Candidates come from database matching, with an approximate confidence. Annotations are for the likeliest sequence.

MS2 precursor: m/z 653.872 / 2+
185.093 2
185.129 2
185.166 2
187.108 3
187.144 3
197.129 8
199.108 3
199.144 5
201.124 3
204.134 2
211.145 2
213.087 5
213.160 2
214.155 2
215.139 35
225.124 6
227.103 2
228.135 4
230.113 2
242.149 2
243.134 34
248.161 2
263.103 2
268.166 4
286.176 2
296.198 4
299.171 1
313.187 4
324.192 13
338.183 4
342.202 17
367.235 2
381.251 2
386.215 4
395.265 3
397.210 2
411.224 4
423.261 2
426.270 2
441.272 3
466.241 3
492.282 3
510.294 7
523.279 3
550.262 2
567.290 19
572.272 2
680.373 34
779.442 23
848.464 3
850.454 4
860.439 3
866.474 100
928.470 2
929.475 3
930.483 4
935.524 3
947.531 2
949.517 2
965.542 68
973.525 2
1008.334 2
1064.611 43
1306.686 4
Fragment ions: 338.18 y2; 466.24 y3; 567.29 y4; 680.37 y5; 779.44 y6; 866.47 y7; 965.54 y8; 1064.61 y9; 243.13 b2; 342.20 b3; 441.27 b4; 550.26 y4-NH3; 848.46 y7-H2O; 947.53 y8-H2O; 225.12 b2-H2O; 324.19 b3-H2O; 423.26 b4-H2O; 510.29 b5-H2O; 215.14 a2; 185.17 int(IV-CO); 187.11 int(VS); 199.14 int(VV); 213.16 int(IV); 230.11 int(TQ); 268.17 int(VVS-H2O); 286.18 int(VVS)
Top candidate: EIVVSVLTQYR (almost certain)
Modifications: none
Chemical formula: C59H99N15O18
Calculated monoisotopic mass: 1305.7293 Da
Bond coverage: 8 of 10
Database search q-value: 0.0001
From protein: 5'-AMP-activated protein kinase subunit gamma (SNF4, P12904)
Organism: Saccharomyces cerevisiae
Neutral mass: 1305.729 Da
Residues the ladder does not order: E1-I2, Y10-R11

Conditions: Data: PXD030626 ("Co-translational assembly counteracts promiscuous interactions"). organism=Saccharomyces cerevisiae. Experimental condition: material: affinity pull-down eluate. The peptides come from proteins digested with trypsin. Acquisition was done on Orbitrap Fusion Lumos. Fragments with a clear isotope pattern were recalculated as singly charged ions.